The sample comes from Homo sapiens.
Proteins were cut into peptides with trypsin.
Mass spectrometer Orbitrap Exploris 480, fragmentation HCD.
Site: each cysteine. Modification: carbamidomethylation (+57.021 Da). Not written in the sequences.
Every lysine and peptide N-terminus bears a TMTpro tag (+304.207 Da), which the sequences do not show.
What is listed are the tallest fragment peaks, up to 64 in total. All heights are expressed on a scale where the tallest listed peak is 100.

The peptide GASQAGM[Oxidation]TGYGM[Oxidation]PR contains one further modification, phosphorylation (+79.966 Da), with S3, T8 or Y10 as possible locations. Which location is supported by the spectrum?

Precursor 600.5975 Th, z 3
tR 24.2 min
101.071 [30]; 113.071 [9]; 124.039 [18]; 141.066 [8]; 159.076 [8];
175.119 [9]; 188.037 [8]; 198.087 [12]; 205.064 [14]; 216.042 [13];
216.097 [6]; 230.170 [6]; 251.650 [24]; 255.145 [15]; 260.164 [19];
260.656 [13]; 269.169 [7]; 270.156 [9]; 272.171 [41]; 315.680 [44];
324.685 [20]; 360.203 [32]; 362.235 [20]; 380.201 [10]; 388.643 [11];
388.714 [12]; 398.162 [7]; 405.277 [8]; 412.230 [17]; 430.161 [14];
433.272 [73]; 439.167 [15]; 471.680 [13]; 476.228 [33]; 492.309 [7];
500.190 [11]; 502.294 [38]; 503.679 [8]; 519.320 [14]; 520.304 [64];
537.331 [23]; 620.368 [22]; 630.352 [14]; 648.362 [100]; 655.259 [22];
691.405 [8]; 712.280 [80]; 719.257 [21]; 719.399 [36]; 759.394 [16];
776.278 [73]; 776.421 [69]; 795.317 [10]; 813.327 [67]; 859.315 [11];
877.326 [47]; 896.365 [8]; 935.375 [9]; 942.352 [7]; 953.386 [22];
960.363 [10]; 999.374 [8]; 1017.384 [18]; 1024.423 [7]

The site is Y10: GASQAGM[Oxidation]TGY[Phospho]GM[Oxidation]PR. Judged by y6^2+ at 388.643, y5 at 719.257 and y6 at 776.278, the fit is to Y10 and not to T8. The assignment to Y10 agrees with b4 at 648.362, y6 at 776.278 and b6 at 776.421, while the assignment to S3 does not.

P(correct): 0.99
Annotated peaks: y1 (175.12), y2 (272.17), y4 (476.23), y5 (719.26), y6 (776.28), y6^2+ (388.64), y7 (877.33), y7^2+ (439.17), b1 (362.24), b2 (433.27), b3 (520.30), b4 (648.36), b5 (719.40), b6 (776.42), y2-NH3 (255.15), y4-CH4SO (412.23), y5-CH4SO (655.26), y6-CH4SO (712.28), y7-CH4SO (813.33), y7-H2O (859.32), y7-H2O^2+ (430.16), y8-CH4SO (960.36), y8-H2O^2+ (503.68), y9-CH4SO (1017.38), b3-H2O (502.29), b4-H2O (630.35), b6-NH3 (759.39), a2 (405.28), a3 (492.31), a4 (620.37), a5 (691.41), int. AS-H2O (141.07), int. AS (159.08), int. SQ-H2O (198.09), int. GM[Oxidation] (205.06), int. SQ (216.10), imm. Q (101.07), imm. Y(ph) (216.04)